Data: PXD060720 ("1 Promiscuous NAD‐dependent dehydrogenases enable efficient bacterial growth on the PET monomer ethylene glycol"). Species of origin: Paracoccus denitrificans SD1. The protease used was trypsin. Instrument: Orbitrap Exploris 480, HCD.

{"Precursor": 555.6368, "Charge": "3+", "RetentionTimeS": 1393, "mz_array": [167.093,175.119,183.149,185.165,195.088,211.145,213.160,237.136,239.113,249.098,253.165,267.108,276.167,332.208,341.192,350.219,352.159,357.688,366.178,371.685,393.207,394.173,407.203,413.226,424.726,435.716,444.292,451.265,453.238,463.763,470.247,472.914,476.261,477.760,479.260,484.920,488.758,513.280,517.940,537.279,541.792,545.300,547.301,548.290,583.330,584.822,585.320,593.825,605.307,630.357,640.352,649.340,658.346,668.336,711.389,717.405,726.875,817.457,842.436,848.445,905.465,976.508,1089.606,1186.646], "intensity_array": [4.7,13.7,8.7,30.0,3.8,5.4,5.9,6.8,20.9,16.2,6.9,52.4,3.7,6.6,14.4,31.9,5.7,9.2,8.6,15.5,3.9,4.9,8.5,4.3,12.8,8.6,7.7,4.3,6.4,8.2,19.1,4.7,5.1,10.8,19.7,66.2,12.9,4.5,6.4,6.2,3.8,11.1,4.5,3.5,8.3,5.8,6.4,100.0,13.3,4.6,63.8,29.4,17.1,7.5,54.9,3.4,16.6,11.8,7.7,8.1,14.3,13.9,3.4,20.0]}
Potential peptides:
- LVHEPLAGHAGIGHTR: 99%
Modified residues: none; Chemical formula: C73H117N25O20; Calculated mass: 1663.8907 Da; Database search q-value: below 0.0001; Species: Paracoccus denitrificans
Identified fragments: y1 at 175.119; y2 at 276.167; y3 at 413.226; y4 at 470.247; y5 at 583.330; y6 at 640.352; y7 at 711.389; y8 at 848.445; y8++ at 424.726; y9 at 905.465; y9++ at 453.238; y10 at 976.508; y10++ at 488.758; y11++ at 545.300; y12 at 1186.646; y12++ at 593.825; y13++ at 658.346; y14++ at 726.875; y14+++ at 484.920; y15+++ at 517.940; b2 at 213.160; b3 at 350.219; b4 at 479.260; b8 at 817.457; b9++ at 477.760; b10++ at 513.280; b11++ at 541.792; y12-H2O++ at 584.822; y13-H2O++ at 649.340; b3-H2O at 332.208; a2 at 185.165; a4 at 451.265; int GH-CO at 167.093; int PL-CO at 183.149; int GH at 195.088; int PL at 211.145; int VH at 237.136; int HT at 239.113; int HE-H2O at 249.098; int HE at 267.108; int VHE at 366.178; int PLAGH at 476.261; int PLAGHA at 547.301; y12-H2O++ 13C at 585.320